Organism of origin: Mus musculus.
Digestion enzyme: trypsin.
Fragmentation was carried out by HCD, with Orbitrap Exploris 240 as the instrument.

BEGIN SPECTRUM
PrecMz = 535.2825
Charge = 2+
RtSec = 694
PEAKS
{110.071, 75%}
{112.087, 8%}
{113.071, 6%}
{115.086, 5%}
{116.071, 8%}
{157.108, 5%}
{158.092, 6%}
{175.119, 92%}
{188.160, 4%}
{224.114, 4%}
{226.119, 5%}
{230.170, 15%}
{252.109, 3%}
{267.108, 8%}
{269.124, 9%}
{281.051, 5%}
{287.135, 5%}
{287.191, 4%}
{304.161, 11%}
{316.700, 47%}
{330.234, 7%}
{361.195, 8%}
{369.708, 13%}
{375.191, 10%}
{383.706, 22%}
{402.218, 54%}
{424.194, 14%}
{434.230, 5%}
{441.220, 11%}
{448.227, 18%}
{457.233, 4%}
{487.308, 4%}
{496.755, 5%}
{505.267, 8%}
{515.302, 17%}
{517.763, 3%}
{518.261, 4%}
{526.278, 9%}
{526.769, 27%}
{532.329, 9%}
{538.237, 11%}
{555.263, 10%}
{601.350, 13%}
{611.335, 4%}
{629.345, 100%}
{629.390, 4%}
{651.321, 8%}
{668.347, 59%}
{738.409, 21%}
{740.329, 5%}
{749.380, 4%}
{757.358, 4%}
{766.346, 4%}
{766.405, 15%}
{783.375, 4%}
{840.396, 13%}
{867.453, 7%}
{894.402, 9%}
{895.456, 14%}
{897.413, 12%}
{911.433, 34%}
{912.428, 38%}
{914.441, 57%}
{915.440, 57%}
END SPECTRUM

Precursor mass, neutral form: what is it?
Neutral mass: 1068.550 Da; formula: (m/z − 1.00728) × 2.

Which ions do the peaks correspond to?
- y1, 175.119
- y2, 304.161
- y3, 441.220
- y4, 555.263
- y5, 668.347
- y6, 783.375
- b1, 287.191
- b2, 402.218
- b3, 515.302
- b4, 629.345
- b5, 766.405
- b5^2, 383.706
- b6^2, 448.227
- y1-18, 157.108
- y1-17, 158.092
- y2-17, 287.135
- y3-17, 424.194
- y4-17, 538.237
- y5-17, 651.321
- y6-17, 766.346
- b4-18, 611.335
- b5-17, 749.380
- b5-17^2, 375.191
- a3, 487.308
- a4, 601.350
- a5, 738.409
- prec-18^2, 526.278
- prec-17^2, 526.769
- internal-NH-28, 224.114
- internal-NH, 252.109
- internal-HE, 267.108
- H immonium, 110.071
- R-17 immonium, 112.087
- intact tag, 230.170

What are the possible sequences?
[TMT6plex]-GDINHER
Reliability: firm, 99%

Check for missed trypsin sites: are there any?
No site was missed.

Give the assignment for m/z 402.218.
m/z: 402.218 | Ion: b2 | Description: the first 2 residues (GD), charge 1+